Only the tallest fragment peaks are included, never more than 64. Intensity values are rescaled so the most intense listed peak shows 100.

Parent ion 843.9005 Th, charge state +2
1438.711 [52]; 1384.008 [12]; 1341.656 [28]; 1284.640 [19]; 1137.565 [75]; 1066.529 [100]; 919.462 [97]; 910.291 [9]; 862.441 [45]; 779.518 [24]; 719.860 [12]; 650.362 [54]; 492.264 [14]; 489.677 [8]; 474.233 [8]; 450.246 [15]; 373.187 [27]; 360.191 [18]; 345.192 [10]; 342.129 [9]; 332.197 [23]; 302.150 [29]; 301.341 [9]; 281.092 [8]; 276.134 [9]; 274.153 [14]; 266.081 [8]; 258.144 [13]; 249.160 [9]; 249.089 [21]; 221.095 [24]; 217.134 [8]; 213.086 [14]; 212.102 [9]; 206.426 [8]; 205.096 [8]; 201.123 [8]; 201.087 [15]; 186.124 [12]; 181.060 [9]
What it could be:
1. M(ox)TPGFAFGPDSIFQR (confidence 99%)
Modified residues: oxidation on M1; Share of listed intensity explained: 71%; Bonds covered: 9 of 14; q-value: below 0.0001; From protein: Transcription-repair-coupling factor (mfd, Q8KEN4); Protein positions: 524-538; Species: Chlorobaculum tepidum; Observed mass: 1685.786 Da; Residues the ladder does not order: M1-T2, P9-D10, S11-I12, F13-R15
Assigned peaks:
1438.711 [52] "y13"; 1384.008 [12] "unknown"; 1341.656 [28] "y12"; 1284.640 [19] "y11"; 1137.565 [75] "y10"; 1066.529 [100] "y9"; 919.462 [97] "y8"; 910.291 [9] "unknown"; 862.441 [45] "y7"; 779.518 [24] "unknown"; 719.860 [12] "y13^2+"; 650.362 [54] "y5"; 492.264 [14] "unknown"; 489.677 [8] "unknown"; 474.233 [8] "unknown"; 450.246 [15] "y3"; 373.187 [27] "internal PGFA"; 360.191 [18] "unknown"; 345.192 [10] "unknown"; 342.129 [9] "unknown"; 332.197 [23] "unknown"; 302.150 [29] "internal PGF"; 301.341 [9] "unknown"; 281.092 [8] "unknown"; 276.134 [9] "internal FQ"; 274.153 [14] "unknown"; 266.081 [8] "unknown"; 258.144 [13] "unknown"; 249.160 [9] "unknown"; 249.089 [21] "b2"; 221.095 [24] "a2"; 217.134 [8] "unknown"; 213.086 [14] "internal PD"; 212.102 [9] "unknown"; 206.426 [8] "unknown"; 205.096 [8] "internal GF"; 201.123 [8] "internal SI"; 201.087 [15] "unknown"; 186.124 [12] "unknown"; 181.060 [9] "unknown"

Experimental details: The biological material was derived from Chlorobaculum tepidum TLS. Sample conditions: material: whole cell lysate; time: 20 hours post incubation. The enzyme used for digestion was trypsin. Fragment ions were generated by HCD.